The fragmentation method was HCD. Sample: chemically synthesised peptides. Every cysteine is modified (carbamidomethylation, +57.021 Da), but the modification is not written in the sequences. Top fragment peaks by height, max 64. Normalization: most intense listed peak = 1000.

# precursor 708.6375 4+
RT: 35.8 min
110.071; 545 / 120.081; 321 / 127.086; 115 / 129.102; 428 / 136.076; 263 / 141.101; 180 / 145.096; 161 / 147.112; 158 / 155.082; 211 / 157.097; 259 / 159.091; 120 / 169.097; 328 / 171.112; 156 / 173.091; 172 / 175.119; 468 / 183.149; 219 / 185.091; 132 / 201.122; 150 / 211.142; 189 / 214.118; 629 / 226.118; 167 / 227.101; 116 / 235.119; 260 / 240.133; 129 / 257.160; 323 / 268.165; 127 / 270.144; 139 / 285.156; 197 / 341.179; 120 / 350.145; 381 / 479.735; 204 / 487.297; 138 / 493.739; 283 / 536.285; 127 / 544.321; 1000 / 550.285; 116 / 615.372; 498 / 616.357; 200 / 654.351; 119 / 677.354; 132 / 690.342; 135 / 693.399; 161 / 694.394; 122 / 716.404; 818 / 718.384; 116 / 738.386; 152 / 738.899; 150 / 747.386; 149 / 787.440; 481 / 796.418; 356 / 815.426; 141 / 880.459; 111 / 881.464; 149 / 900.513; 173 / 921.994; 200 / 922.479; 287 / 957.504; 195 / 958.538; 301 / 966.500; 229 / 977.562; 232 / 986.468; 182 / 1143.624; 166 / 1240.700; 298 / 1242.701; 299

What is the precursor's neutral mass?
It is 2830.521 Da, since (m/z − 1.00728) × 4 gives that value.

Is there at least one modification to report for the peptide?
No modification to report.

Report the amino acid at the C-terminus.
That is arginine (R).

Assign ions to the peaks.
{"H immonium": 110.071, "a2": 129.102, "int(AP-CO)": 141.101, "int(AT-CO)": 145.096, "int(AT-H2O)": 155.082, "b2": 157.097, "int(AP)": 169.097, "int(AT)": 173.091, "y1": 175.119, "b3": 214.118, "int(QP)": 226.118, "int(PH)": 235.119, "a4": 257.160, "int(APT)": 270.144, "b4": 285.156, "int(PATA)": 341.179, "int(PHD)": 350.145, "y4": 487.297, "y5": 544.321, "int(PTPRLQ)": 693.399, "y7": 716.404, "y15-NH3++": 738.386, "b15++": 738.899, "y8": 787.440, "b16++": 796.418, "b18++": 880.459, "y9": 900.513, "b19-H2O++": 921.994, "b19-NH3++": 922.479, "b20-H2O++": 957.504, "b20++": 966.500, "b10": 977.562, "y13": 1240.700, "b13": 1242.701}

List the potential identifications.
VGGAPTPRLQPPAPHDPATALATAGAQLR
Assignment confidence: 99%

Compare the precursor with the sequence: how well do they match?
The error is +0.2 ppm relative to the theoretical m/z of 708.6373.

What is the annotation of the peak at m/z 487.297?
The peak at m/z 487.297 is y4: the last 4 residues (AQLR), charge 1+.

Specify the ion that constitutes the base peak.
Peak m/z 544.321 -> y5: the last 5 residues (GAQLR), charge 1+.